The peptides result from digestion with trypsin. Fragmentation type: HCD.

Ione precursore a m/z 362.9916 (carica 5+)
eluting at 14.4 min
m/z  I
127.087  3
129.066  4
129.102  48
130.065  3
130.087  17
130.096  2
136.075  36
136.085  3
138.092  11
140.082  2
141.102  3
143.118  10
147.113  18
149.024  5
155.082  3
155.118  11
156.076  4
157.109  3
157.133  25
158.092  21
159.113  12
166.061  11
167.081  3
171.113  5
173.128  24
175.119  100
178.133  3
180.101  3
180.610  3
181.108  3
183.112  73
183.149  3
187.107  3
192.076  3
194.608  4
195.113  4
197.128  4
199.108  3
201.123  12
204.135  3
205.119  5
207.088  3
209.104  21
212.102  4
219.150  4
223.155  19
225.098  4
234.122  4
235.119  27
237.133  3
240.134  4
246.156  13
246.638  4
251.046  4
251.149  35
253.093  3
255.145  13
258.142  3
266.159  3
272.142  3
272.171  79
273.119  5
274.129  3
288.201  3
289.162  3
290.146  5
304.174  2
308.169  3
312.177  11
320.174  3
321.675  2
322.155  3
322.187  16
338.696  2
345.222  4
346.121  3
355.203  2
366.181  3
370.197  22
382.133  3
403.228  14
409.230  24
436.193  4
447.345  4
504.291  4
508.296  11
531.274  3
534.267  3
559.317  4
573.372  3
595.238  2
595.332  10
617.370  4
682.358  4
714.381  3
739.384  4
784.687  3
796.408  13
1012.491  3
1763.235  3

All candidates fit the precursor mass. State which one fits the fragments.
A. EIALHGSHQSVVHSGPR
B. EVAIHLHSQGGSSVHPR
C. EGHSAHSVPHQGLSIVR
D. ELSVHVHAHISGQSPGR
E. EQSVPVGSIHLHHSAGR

Result: B, EVAIHLHSQGGSSVHPR.

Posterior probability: 99%
Interpreted peaks:
y1	175.12
y2	272.17
y3	409.23
y3++	205.12
y4	508.30
y5	595.33
y6	682.36
y7	739.38
y7++	370.20
y8	796.41
y1-H2O	157.11
y1-NH3	158.09
y2-NH3	255.15
y5-H2O++	289.16
a2	201.12
SQG internal	273.12
AIH internal	322.19